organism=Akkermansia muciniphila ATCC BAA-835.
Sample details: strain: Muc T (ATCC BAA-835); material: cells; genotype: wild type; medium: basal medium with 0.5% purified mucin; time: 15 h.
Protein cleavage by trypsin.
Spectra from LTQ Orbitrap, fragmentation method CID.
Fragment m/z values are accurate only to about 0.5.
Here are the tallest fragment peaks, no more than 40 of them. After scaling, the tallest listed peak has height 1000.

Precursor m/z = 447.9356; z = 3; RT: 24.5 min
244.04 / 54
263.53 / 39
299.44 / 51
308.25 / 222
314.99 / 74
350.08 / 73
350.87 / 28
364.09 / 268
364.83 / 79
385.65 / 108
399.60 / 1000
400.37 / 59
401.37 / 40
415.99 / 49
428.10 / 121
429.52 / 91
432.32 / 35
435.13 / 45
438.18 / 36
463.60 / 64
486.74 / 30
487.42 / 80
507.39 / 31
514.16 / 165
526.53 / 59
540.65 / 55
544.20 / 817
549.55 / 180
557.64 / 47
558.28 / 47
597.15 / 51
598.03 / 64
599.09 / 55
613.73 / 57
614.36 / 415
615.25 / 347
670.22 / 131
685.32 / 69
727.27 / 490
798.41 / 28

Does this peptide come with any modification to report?
No, none to report.

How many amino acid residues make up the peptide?
A total of 14 residues.

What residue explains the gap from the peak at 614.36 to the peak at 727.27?
Delta = 112.91; match: leucine or isoleucine (L/I) (residue mass 113.08).

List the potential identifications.
KPVAAFIAGATAPK (99%)

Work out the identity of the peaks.
399.60 -> b8++, 544.20 -> y6, 727.27 -> b7, 614.36 -> b6, 364.09 -> b7++, 549.55 -> b12++ or y12-H2O++, 514.16 -> b11++, 428.10 -> b9++, 429.52 -> y9-H2O++ or y9-NH3++, 487.42 -> y5, 314.99 -> y3, 438.18 -> y9++, 798.41 -> b8